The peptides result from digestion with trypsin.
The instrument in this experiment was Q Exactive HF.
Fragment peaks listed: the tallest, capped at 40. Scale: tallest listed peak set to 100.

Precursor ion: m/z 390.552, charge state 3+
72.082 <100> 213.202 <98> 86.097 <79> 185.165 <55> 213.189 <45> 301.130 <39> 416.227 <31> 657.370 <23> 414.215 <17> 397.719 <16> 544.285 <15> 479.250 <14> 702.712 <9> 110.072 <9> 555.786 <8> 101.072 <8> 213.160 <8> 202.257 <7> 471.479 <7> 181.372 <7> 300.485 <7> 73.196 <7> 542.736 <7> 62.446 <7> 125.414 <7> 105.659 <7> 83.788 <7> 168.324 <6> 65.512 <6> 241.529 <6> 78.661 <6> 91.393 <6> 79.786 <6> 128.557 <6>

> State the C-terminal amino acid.
R, arginine.

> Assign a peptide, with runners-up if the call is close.
VIYHIQPSGR
Estimated probability: 99%

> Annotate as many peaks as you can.
y4+ 416.227; y5+ 544.285; y6+ 657.370; y7++ 397.719; y8++ 479.250; b2+ 213.160; a2+ 185.165; int(YH) 301.130; int(IYH) 414.215; immonium V 72.082; immonium L/I 86.097; immonium Q 101.072; immonium H 110.072

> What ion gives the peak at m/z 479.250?
m/z 479.250 = y8++; the last 8 residues (YHIQPSGR), charge 2+.

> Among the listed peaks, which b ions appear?
b2.